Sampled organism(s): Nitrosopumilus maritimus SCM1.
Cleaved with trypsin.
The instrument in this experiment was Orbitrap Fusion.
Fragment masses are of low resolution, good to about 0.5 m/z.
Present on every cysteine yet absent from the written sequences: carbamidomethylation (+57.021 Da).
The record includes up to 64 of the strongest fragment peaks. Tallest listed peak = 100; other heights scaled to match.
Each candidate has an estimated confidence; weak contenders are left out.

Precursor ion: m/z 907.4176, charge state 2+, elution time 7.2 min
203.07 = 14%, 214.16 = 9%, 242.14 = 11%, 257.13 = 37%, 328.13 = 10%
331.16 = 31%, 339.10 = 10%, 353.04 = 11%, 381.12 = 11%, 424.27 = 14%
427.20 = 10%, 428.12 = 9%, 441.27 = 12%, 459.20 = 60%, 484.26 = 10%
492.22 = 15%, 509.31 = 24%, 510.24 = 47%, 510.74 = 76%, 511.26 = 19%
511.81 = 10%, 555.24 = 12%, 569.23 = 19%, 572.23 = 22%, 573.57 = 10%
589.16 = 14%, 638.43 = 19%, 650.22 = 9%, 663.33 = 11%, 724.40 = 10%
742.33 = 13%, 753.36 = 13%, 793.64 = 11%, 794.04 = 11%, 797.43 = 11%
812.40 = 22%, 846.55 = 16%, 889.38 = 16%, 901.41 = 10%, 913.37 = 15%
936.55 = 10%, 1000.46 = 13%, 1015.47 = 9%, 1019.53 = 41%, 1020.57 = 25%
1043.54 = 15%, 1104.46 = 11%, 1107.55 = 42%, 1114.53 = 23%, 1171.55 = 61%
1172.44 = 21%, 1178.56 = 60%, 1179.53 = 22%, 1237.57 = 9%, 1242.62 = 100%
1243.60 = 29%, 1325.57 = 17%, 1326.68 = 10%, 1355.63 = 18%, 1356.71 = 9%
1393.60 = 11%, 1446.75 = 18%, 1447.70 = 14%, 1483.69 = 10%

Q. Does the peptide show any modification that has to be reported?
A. Yes. What should be reported: oxidation on M11 and oxidation on M15.

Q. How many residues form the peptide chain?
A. Peptide length = 17 residues.

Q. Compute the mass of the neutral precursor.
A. First m/z − 1.00728, then × 2: 1812.821 Da.

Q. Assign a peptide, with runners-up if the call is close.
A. MAQQIAGNSTM[Oxidation]GVQM[Oxidation]SK, confident

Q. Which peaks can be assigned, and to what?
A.
* 203.07 = b2
* 331.16 = b3
* 381.12 = y3
* 441.27 = b4-18
* 459.20 = b4
* 492.22 = y4-17
* 509.31 = y4
* 555.24 = b5-17
* 572.23 = b5
* 742.33 = y14^2+
* 797.43 = b8-17
* 812.40 = y7
* 901.41 = b9
* 913.37 = y8
* 1000.46 = y9
* 1114.53 = y10
* 1171.55 = y11
* 1172.44 = y11 13C
* 1178.56 = a12
* 1242.62 = y12
* 1243.60 = y12 13C
* 1355.63 = y13
* 1356.71 = y13 13C
* 1483.69 = y14

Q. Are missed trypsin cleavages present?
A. The peptide contains none.

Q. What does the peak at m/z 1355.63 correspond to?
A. The ion observed at m/z 1355.63 is y13. It represents the last 13 residues (IAGNSTMGVQMSK), charge 1+.